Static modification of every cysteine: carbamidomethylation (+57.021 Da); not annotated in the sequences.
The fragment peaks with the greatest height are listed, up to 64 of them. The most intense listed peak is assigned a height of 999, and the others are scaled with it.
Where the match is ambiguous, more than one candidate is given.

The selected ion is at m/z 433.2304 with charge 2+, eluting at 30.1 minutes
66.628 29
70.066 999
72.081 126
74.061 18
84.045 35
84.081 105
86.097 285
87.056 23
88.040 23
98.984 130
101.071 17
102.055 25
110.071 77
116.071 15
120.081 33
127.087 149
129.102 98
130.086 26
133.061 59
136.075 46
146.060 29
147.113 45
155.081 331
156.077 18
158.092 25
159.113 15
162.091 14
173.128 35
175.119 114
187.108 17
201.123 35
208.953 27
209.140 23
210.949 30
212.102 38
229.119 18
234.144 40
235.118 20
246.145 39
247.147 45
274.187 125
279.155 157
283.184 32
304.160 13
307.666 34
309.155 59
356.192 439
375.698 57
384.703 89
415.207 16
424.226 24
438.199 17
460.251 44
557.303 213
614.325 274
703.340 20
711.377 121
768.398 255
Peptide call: PGPGPGEVR
Posterior probability: 99%
Modifications: none
Molecular formula: C37H60N12O12
Calculated monoisotopic mass: 864.4454 Da
Mass error: +1.0 ppm
Backbone bonds with an ion: 7 of 8
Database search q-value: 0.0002
Protein match: F-box only protein 46 (Fbxo46, Q8BG80)
Position in protein: 252-260
Organism: Mus musculus
Order not fixed by the main ion series: G6-E7
Ion assignments: 70.066 is imm(P), 72.081 is imm(V), 84.045 is imm(E-18), 102.055 is imm(E), 127.087 is a2, 155.081 is b2, 158.092 is y1-17, 175.119 is y1, 201.123 is int EV-28, 212.102 is int GPG, 229.119 is int EV, 274.187 is y2, 279.155 is y5(2+), 307.666 is y6(2+), 309.155 is b4, 356.192 is y7(2+), 375.698 is y8-18(2+), 384.703 is y8(2+), 424.226 is precursor-18(2+), 438.199 is int PGPGE, 460.251 is y4, 557.303 is y5, 614.325 is y6, 711.377 is y7, 768.398 is y8

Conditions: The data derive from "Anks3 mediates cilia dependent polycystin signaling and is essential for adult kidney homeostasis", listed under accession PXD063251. Species sampled: Mus musculus. Recorded for this sample: strain: Pkd1 flox/flox; Pax8rtTA; TetOCre; material: primary kidney cell culture; extract: anti-Anks3 immunoprecipitate, 75 kDa gel band. Enzyme used for proteolysis: trypsin. Instrument used: Q Exactive Plus.